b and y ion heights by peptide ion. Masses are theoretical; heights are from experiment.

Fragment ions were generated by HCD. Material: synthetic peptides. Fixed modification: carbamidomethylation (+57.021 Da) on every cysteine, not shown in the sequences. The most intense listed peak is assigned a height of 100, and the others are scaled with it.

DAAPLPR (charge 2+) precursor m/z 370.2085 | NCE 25
175.1190 -> 2 y1
187.0713 -> 58 b2
241.6579 -> 42 y4 2+
258.1085 -> 11 b3
272.1717 -> 13 y2
277.1765 -> 12 y5 2+
385.2558 -> 6 y3
482.3085 -> 100 y4
553.3456 -> 20 y5

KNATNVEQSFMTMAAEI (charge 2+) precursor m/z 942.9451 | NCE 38
132.1019 -> 50 y1
314.1823 -> 28 b3
486.7409 -> 62 b9 2+
529.2729 -> 47 b5
628.3413 -> 85 b6
676.3192 -> 37 b12 2+
757.3839 -> 73 b7
885.4424 -> 46 b8
972.4745 -> 78 b9
1119.5430 -> 100 b10

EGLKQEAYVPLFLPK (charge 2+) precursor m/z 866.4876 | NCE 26
147.1128 -> 6 y1
187.0713 -> 5 b2
244.1656 -> 100 y2
300.1554 -> 6 b3
357.2496 -> 22 y3
428.2504 -> 9 b4
460.2296 -> 1 b8 2+
504.3181 -> 10 y4
509.7638 -> 2 b9 2+
556.3090 -> 23 b5
558.2902 -> 9 b10 2+
614.8323 -> 8 b11 2+
617.4021 -> 2 y5
685.3515 -> 17 b6
688.3665 -> 8 b12 2+
714.4549 -> 68 y6
716.9136 -> 40 y12 2+
756.3887 -> 15 b7
793.4349 -> 4 b14 2+
801.9663 -> 16 y14 2+
813.5233 -> 19 y7
919.4520 -> 11 b8
976.5866 -> 24 y8
1018.5204 -> 47 b9
1047.6238 -> 31 y9
1176.6664 -> 49 y10
1228.6572 -> 6 b11
1304.7249 -> 37 y11
1375.7256 -> 9 b12
1488.8097 -> 22 b13